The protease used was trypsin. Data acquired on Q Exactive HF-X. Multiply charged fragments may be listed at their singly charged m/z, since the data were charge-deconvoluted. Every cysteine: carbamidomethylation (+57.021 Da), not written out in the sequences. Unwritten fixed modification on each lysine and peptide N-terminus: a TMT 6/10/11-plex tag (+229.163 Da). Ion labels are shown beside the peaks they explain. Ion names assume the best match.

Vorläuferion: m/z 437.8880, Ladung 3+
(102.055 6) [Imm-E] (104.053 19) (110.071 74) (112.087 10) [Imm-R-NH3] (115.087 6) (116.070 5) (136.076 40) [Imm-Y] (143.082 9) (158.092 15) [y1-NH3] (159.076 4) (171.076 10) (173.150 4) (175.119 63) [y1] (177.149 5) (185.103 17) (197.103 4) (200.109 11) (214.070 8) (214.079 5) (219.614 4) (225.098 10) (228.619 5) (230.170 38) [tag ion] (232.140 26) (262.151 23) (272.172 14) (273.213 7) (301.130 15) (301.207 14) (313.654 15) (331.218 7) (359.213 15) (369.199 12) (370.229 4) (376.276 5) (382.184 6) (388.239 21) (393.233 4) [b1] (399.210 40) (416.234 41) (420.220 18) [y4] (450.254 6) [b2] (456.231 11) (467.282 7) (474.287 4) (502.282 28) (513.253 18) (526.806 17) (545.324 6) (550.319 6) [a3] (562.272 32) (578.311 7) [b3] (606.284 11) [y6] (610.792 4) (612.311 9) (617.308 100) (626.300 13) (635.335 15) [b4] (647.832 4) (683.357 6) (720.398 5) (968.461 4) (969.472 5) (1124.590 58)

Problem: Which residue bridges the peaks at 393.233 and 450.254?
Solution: Delta = 57.021; match: glycine (G) (residue mass 57.021).

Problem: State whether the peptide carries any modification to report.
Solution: No modifications to list.

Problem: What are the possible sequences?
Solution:
* YGQGAGEGSTR, 99%